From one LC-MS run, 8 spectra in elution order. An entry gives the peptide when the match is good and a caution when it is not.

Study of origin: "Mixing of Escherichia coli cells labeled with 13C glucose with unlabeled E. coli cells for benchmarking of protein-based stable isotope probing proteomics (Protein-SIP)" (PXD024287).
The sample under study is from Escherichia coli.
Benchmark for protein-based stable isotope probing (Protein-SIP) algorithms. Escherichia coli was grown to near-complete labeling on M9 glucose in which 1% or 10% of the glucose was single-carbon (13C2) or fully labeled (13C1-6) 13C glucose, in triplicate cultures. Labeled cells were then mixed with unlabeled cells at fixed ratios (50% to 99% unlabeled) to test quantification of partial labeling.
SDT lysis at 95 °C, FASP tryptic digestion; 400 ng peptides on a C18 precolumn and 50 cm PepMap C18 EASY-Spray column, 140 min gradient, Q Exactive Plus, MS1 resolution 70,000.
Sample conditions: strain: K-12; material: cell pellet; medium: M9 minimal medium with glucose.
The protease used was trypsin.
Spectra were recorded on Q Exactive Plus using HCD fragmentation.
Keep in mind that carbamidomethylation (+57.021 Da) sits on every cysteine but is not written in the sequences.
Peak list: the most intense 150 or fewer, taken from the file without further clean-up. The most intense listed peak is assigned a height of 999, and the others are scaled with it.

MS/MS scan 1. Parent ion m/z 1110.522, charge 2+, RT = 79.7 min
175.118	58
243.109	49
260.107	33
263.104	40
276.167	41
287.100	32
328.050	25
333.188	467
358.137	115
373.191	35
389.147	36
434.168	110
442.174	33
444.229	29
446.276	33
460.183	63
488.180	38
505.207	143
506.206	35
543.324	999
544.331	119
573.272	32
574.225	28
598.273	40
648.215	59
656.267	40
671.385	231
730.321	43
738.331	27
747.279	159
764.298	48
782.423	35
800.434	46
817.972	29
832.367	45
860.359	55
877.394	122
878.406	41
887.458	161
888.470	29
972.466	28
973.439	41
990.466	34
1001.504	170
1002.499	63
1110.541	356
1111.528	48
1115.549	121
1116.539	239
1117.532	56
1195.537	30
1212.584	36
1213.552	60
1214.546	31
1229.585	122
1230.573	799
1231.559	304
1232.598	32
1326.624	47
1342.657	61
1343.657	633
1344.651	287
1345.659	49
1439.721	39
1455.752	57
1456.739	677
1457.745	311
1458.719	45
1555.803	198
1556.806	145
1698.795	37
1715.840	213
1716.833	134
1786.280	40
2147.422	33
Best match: FDGNACVLLNN[Deamidated]NSEQPIGTR [tentative] / FDGNACVLLN[Deamidated]NNSEQPIGTR [doubtful]
Same sequence; the site is what is uncertain.
Protein's organism: Escherichia coli
Peak labels for the first candidate: 175.12 -> y1+, 276.17 -> y2+, 333.19 -> y3+, 446.28 -> y4+, 543.32 -> y5+, 671.39 -> y6+, 800.43 -> y7+, 887.46 -> y8+, 1001.50 -> y9+, 1116.54 -> y10+, 1230.57 -> y11+, 1343.66 -> y12+, 1456.74 -> y13+, 1555.80 -> y14+, 1715.84 -> y15+, 263.10 -> b2+, 434.17 -> b4+, 505.21 -> b5+, 764.30 -> b7+, 877.39 -> b8+, 990.47 -> b9+, 782.42 -> y7-H2O+, 1212.58 -> y11-H2O+, 1213.55 -> y11-NH3+, 1326.62 -> y12-NH3+, 1439.72 -> y13-NH3+, 1698.80 -> y15-NH3+, 488.18 -> b5-NH3+, 648.22 -> b6-NH3+, 747.28 -> b7-NH3+, 860.36 -> b8-NH3+, 972.47 -> b9-H2O+, 973.44 -> b9-NH3+, 243.11 -> internal GNA, 260.11 -> internal CV, 287.10 -> internal DGN, 358.14 -> internal DGNA, 373.19 -> internal CVL, 444.23 -> internal ACVL, 506.21 -> b5+ isotope, 544.33 -> y5+ isotope, 888.47 -> y8+ isotope, 1002.50 -> y9+ isotope, 1214.55 -> y11-NH3+ isotope, 1344.65 -> y12+ isotope, 1345.66 -> y12+ 2nd isotope, 1457.75 -> y13+ isotope, 1556.81 -> y14+ isotope, 1716.83 -> y15+ isotope

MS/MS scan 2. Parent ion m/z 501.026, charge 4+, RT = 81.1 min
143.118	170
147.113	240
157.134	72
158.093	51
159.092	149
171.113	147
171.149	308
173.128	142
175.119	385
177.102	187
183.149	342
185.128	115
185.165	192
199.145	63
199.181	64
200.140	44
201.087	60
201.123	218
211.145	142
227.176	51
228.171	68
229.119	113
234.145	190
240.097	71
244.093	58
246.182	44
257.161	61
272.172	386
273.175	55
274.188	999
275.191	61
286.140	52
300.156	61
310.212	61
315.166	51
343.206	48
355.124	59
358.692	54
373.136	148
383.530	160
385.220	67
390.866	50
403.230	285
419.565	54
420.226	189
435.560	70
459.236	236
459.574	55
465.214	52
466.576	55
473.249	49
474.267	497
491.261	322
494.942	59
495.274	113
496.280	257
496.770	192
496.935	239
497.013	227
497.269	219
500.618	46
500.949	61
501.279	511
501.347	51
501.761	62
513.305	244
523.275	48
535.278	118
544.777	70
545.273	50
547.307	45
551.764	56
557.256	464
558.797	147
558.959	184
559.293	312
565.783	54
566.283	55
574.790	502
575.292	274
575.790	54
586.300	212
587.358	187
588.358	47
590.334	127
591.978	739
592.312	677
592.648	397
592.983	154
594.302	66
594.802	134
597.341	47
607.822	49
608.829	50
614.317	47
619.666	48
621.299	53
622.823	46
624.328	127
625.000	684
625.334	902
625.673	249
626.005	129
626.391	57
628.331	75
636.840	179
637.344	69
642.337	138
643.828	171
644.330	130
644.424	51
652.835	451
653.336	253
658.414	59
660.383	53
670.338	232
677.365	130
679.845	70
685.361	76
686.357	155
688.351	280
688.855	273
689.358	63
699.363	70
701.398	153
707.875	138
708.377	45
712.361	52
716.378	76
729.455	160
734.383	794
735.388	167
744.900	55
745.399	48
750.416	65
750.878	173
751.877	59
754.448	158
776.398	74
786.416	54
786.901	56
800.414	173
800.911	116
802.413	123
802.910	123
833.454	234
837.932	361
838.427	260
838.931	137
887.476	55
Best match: no reliable match

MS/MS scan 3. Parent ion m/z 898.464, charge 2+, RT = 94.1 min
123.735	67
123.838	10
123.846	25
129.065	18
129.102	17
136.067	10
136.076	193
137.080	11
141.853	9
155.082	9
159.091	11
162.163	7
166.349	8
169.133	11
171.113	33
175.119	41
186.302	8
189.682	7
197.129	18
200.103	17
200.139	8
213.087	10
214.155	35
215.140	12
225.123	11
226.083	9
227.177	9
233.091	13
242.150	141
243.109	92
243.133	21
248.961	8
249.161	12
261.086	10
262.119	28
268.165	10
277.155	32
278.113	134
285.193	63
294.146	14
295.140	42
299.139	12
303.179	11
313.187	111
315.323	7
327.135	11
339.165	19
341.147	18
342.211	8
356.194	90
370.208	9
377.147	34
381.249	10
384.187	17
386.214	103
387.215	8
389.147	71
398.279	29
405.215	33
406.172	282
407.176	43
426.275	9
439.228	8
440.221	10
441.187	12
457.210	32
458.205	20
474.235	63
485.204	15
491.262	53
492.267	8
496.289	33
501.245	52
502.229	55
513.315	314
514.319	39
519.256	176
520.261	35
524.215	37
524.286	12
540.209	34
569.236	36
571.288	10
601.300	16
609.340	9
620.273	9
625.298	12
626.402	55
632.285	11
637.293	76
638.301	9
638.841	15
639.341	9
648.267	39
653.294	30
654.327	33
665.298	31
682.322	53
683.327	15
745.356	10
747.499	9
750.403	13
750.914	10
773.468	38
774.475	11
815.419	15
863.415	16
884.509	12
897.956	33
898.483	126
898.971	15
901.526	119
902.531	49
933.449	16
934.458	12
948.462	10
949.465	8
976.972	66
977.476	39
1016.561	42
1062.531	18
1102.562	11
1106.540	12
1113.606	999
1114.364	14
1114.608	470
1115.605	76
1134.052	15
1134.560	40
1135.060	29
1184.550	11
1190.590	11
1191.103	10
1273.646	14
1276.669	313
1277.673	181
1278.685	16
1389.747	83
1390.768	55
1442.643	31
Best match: YNQLYPDQFLPLQR selected as M+1 [confident]
Matched intensity: 69%
Protein's organism: Escherichia coli
Residues whose order the peaks leave open: Y1-N2, P11-L12
Peak labels: 175.12 -> y1+, 303.18 -> y2+, 513.32 -> y4+, 626.40 -> y5+, 773.47 -> y6+, 901.53 -> y7+, 1016.56 -> y8+, 1113.61 -> y9+, 1276.67 -> y10+, 638.84 -> y10++, 1389.75 -> y11+, 278.11 -> b2+, 406.17 -> b3+, 519.26 -> b4+, 682.32 -> b5+, 496.29 -> y4-NH3+, 750.40 -> y12-H2O++, 261.09 -> b2-NH3+, 389.15 -> b3-NH3+, 501.25 -> b4-H2O+, 502.23 -> b4-NH3+, 665.30 -> b5-NH3+, 491.26 -> a4+, 654.33 -> a5+, 213.09 -> internal PD, 214.16 -> internal QL-CO, 242.15 -> internal QL, 243.11 -> internal NQ, 249.16 -> internal LY-CO, 277.16 -> internal LY, 341.15 -> internal PDQ, 356.19 -> internal NQL, 405.22 -> internal QLY, 601.30 -> internal PDQFL, 136.08 -> Imm-Y, 137.08 -> Imm-Y isotope, 407.18 -> b3+ isotope, 492.27 -> a4+ isotope, 514.32 -> y4+ isotope, 520.26 -> b4+ isotope, 639.34 -> y10++ isotope, 683.33 -> b5+ isotope, 774.48 -> y6+ isotope, 902.53 -> y7+ isotope, 1114.61 -> y9+ isotope, 1115.61 -> y9+ 2nd isotope, 1277.67 -> y10+ isotope, 1278.69 -> y10+ 2nd isotope

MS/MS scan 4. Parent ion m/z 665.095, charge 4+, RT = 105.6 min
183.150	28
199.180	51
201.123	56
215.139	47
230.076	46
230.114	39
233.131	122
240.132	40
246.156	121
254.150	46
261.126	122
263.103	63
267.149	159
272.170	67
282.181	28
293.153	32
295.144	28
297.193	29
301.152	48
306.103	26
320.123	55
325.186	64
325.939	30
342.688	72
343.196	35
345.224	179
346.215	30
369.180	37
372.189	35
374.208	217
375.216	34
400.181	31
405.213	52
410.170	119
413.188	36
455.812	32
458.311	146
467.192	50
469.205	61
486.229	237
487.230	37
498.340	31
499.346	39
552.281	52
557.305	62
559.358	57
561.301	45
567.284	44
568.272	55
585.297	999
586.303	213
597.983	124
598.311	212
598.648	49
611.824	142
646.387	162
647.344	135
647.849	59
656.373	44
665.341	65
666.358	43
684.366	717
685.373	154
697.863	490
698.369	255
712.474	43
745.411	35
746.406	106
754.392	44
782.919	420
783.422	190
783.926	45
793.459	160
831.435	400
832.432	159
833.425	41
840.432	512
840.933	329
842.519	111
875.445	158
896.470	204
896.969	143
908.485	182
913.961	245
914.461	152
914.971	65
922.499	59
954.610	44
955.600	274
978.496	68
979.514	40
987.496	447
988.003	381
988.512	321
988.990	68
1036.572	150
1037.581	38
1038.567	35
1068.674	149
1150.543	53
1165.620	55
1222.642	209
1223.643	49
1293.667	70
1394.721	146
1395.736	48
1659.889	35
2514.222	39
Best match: KGN[Deamidated]ANVVFFDGITAGEKDFSTLVAR [fairly confident]
Matched intensity: 75%
Residues whose order the peaks leave open: K1-N3, A24-R25
Peak labels: 246.16 -> y2+, 345.22 -> y3+, 458.31 -> y4+, 559.36 -> y5+, 646.39 -> y6+, 793.46 -> y7+, 908.49 -> y8+, 1036.57 -> y9+, 1165.62 -> y10+, 1222.64 -> y11+, 611.82 -> y11++, 1293.67 -> y12+, 647.34 -> y12++, 1394.72 -> y13+, 697.86 -> y13++, 782.92 -> y15++, 840.43 -> y16++, 913.96 -> y17++, 987.50 -> y18++, 301.15 -> b3+, 372.19 -> b4+, 486.23 -> b5+, 585.30 -> b6+, 293.15 -> b6++, 684.37 -> b7+, 342.69 -> b7++, 831.44 -> b8+, 978.50 -> b9+, 1150.54 -> b11+, 875.45 -> b17++, 745.41 -> y14-H2O++, 469.21 -> b5-NH3+, 567.28 -> b6-H2O+, 568.27 -> b6-NH3+, 557.31 -> a6+, 656.37 -> a7+, 215.14 -> internal IT, 230.11 -> internal TAG, 263.10 -> internal FD, 267.15 -> internal FF-CO, 295.14 -> internal FF, 320.12 -> internal FDG, 343.20 -> internal GITA, 346.22 -> internal VVF, 400.18 -> internal N[Deamidated]ANV, 410.17 -> internal FFD, 467.19 -> internal FFDG, 487.23 -> b5+ isotope, 586.30 -> b6+ isotope, 647.85 -> y12++ isotope, 685.37 -> b7+ isotope, 698.37 -> y13++ isotope, 783.42 -> y15++ isotope, 783.93 -> y15++ 2nd isotope, 832.43 -> b8+ isotope, 840.93 -> y16++ isotope, 914.46 -> y17++ isotope, 988.00 -> y18++ isotope, 988.51 -> y18++ 2nd isotope, 1037.58 -> y9+ isotope, 1223.64 -> y11+ isotope, 1395.74 -> y13+ isotope

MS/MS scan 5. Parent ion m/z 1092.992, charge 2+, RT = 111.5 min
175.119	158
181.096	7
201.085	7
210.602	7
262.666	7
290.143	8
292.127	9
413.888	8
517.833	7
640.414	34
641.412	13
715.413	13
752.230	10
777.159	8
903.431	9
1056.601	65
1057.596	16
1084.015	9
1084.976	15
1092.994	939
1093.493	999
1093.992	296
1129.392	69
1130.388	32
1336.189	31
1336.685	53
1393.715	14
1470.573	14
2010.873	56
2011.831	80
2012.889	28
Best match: YYGGCEYVDIVEQLAIDR with a sodium ion in place of a proton (+21.982 Da); the site is not settled [doubtful]
Peak labels: 175.12 -> y1+, 290.14 -> y2+, 715.41 -> y6+, 1056.60 -> y9+, 752.23 -> b6+, 1129.39 -> b9+, 1470.57 -> b12+, 2010.87 -> b17+, 1092.99 -> prec++, 1057.60 -> y9+ isotope, 1093.49 -> prec++ isotope, 1093.99 -> prec++ 2nd isotope, 1130.39 -> b9+ isotope

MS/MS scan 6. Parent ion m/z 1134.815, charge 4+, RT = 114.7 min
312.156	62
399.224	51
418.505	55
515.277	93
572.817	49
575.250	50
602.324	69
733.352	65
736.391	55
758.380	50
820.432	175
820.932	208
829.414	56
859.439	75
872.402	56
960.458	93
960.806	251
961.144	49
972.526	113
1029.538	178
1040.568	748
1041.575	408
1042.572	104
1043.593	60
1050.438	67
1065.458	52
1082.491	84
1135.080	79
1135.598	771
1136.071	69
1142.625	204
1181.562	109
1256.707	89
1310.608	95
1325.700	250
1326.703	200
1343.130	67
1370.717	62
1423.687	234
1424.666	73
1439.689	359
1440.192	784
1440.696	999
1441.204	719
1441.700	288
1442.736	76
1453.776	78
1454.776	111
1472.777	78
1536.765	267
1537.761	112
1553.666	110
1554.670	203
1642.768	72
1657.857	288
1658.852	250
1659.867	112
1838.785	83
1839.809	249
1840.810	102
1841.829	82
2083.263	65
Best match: ARGEQVAFLGLLDTWPPETQNWQEKEAN[Deamidated]GLDPEVLAEINR selected as M+1 [leaning] / ARGEQVAFLGLLDTWPPETQN[Deamidated]WQEKEANGLDPEVLAEINR selected as M+1 [doubtful]
Protein's organism: Escherichia coli
Peak labels for the first candidate: 602.32 -> y5+, 1040.57 -> y9+, 1325.70 -> y12+, 1439.69 -> y25++, 859.44 -> b8+, 972.53 -> b9+, 1029.54 -> b10+, 515.28 -> b10++, 1142.63 -> b11+, 1370.72 -> b13+, 736.39 -> b14++, 1657.86 -> b15+, 399.22 -> y7-NH3++, 1423.69 -> y13-NH3+, 1453.78 -> b14-H2O+, 1454.78 -> b14-NH3+, 820.43 -> b15-H2O++, 820.93 -> b15-NH3++, 1041.58 -> y9+ isotope, 1042.57 -> y9+ 2nd isotope, 1326.70 -> y12+ isotope, 1440.19 -> y25++ isotope, 1440.70 -> y25++ 2nd isotope, 1441.20 -> y25++ 3rd isotope, 1658.85 -> b15+ isotope, 1659.87 -> b15+ 2nd isotope

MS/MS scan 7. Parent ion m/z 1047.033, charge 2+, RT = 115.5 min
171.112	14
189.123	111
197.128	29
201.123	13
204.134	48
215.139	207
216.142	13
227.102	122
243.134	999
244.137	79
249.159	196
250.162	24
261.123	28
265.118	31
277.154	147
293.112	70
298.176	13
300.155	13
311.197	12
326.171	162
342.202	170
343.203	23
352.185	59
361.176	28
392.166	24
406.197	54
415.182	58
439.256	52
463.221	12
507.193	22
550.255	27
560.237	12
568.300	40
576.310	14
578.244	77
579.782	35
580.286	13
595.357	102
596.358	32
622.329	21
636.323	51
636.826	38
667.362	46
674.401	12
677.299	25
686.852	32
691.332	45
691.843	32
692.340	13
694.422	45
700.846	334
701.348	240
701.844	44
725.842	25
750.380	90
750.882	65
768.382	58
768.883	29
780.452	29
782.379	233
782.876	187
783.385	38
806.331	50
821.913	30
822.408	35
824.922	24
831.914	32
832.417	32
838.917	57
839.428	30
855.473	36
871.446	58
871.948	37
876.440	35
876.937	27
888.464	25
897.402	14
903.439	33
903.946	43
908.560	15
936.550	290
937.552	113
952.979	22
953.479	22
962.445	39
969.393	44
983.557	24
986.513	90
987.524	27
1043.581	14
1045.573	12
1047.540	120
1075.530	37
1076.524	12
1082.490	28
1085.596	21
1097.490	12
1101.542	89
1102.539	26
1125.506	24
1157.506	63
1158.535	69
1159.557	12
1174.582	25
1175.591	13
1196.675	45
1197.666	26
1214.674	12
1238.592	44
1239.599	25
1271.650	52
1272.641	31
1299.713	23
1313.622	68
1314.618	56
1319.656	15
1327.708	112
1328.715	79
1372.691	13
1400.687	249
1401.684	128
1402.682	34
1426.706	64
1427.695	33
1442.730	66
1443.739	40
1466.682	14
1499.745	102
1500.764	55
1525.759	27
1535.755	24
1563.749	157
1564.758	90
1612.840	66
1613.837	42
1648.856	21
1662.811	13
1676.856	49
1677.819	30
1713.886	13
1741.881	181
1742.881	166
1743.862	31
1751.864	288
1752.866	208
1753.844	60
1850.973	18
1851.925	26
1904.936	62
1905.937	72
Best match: IEVPEVLRPYMN[Deamidated]GLEYIG [confident]
Matched intensity: 57%
Protein's organism: Escherichia coli
Residues whose order the peaks leave open: I1-E2, P9-Y10, I17-G18
Peak labels: 189.12 -> y2+, 352.19 -> y3+, 897.40 -> y8+, 1157.51 -> y10+, 1313.62 -> y11+, 1426.71 -> y12+, 1525.76 -> y13+, 1751.86 -> y15+, 876.44 -> y15++, 243.13 -> b2+, 342.20 -> b3+, 439.26 -> b4+, 568.30 -> b5+, 667.36 -> b6+, 780.45 -> b7+, 936.55 -> b8+, 1196.68 -> b10+, 1327.71 -> b11+, 1442.73 -> b12+, 1499.75 -> b13+, 750.38 -> b13++, 1612.84 -> b14+, 1741.88 -> b15+, 871.45 -> b15++, 1904.94 -> b16+, 952.98 -> b16++, 171.11 -> y2-H2O+, 463.22 -> y4-H2O+, 576.31 -> y5-H2O+, 215.14 -> a2+, 908.56 -> a8+, 1299.71 -> a11+, 1713.89 -> a15+, 197.13 -> internal VP, 227.10 -> internal PE, 249.16 -> internal YI-CO, 261.12 -> internal PY, 265.12 -> internal EY-CO, 277.15 -> internal YI, 293.11 -> internal EY, 300.16 -> internal GLE, 326.17 -> internal EVP, 392.17 -> internal PYM, 406.20 -> internal LEY, 415.18 -> internal N[Deamidated]GLE, 507.19 -> internal PYMN[Deamidated], 595.36 -> internal PEVLR, 677.30 -> internal PYMN[Deamidated]GL, 216.14 -> a2+ isotope, 244.14 -> b2+ isotope, 250.16 -> internal YI-CO isotope, 343.20 -> b3+ isotope, 596.36 -> internal PEVLR isotope, 750.88 -> b13++ isotope, 871.95 -> b15++ isotope, 876.94 -> y15++ isotope, 937.55 -> b8+ isotope, 953.48 -> b16++ isotope, 1314.62 -> y11+ isotope, 1328.72 -> b11+ isotope, 1443.74 -> b12+ isotope, 1613.84 -> b14+ isotope, 1742.88 -> b15+ isotope, 1752.87 -> y15+ isotope, 1905.94 -> b16+ isotope

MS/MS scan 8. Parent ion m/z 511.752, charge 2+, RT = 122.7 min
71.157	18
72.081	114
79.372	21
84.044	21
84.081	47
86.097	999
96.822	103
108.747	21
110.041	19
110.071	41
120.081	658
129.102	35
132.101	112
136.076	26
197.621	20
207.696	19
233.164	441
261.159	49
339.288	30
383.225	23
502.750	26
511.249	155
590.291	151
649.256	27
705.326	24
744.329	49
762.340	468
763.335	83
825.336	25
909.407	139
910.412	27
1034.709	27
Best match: LFGDAFAFI with a sodium ion in place of a proton (+21.982 Da); the site is not settled [fairly confident]
Protein's organism: Escherichia coli
Peak labels: 132.10 -> y1+, 705.33 -> y6+, 762.34 -> y7+, 909.41 -> y8+, 261.16 -> b2+, 744.33 -> b7+, 233.16 -> a2+, 86.10 -> Imm-L/I, 120.08 -> Imm-F, 910.41 -> y8+ isotope